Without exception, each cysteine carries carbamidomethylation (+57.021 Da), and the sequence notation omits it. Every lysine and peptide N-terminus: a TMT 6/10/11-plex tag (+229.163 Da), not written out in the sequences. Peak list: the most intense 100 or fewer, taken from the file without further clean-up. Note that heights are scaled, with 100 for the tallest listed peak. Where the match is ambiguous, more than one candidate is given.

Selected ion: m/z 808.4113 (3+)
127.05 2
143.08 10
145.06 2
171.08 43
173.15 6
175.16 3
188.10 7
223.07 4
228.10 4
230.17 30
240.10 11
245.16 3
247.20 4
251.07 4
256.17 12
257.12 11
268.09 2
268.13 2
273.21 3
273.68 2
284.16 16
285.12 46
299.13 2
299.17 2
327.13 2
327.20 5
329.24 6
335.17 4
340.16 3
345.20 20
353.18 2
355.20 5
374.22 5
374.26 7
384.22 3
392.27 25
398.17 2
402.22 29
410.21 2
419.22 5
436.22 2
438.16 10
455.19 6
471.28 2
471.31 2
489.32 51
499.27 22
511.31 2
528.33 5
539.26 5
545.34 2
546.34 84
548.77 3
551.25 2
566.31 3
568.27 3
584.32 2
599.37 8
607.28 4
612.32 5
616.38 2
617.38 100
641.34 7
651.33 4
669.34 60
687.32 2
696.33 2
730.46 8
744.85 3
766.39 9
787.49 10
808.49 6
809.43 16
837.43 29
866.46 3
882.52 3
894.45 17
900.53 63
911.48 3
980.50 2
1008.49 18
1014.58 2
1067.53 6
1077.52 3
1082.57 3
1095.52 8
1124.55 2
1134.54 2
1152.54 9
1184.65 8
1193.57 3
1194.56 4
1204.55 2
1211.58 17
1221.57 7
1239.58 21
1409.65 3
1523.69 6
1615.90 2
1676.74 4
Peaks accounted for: 127.05 is internal SG-H2O, 143.08 is internal P[Oxidation]G-CO, 145.06 is internal SG, 171.08 is internal P[Oxidation]G, 228.10 is internal NP[Oxidation], 230.17 is cleaved tag, 245.16 is y2^2, 268.13 is internal GPP[Oxidation], 273.68 is y3^2, 284.16 is internal P[Oxidation]GI, 285.12 is internal P[Oxidation]GN, 299.17 is internal GIAG, 340.16 is internal PAGN, 345.20 is b1, 355.20 is internal P[Oxidation]GIA, 374.22 is a2, 398.17 is internal P[Oxidation]GNP[Oxidation], 402.22 is b2, 436.22 is internal PP[Oxidation]GPA, 455.19 is internal P[Oxidation]GNP[Oxidation]G, 471.28 is a3, 471.31 is y2-H2O, 489.32 is y2, 499.27 is b3, 528.33 is y3-H2O, 546.34 is y3, 568.27 is internal P[Oxidation]GNP[Oxidation]GI, 584.32 is y10-NH3^2, 599.37 is y4-H2O, 612.32 is b4, 617.38 is y4, 641.34 is a5, 651.33 is b5-H2O, 669.34 is b5, 730.46 is y5, 766.39 is b6, 787.49 is y6, 809.43 is a7, 837.43 is b7, 866.46 is a8, 894.45 is b8, 900.53 is y7, 980.50 is a9, 1008.49 is b9, 1014.58 is y8, 1067.53 is a10, 1077.52 is b10-H2O, 1095.52 is b10, 1124.55 is a11, 1134.54 is b11-H2O, 1152.54 is b11, 1184.65 is y10, 1211.58 is a12, 1221.57 is b12-H2O, 1239.58 is b12, 1409.65 is b14, 1523.69 is b15, 1676.74 is b17-NH3
Peptide call: DGPP[Oxidation]GPAGNSGSP[Oxidation]GNP[Oxidation]GIAGP[Oxidation]K, probability 75%

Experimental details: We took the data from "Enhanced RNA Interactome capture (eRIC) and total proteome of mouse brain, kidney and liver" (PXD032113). organism=Mus musculus. Sample details: strain: C57BL/6J; genotype: wild type. The enzyme used for digestion was trypsin. Acquisition was done on Orbitrap Fusion Lumos.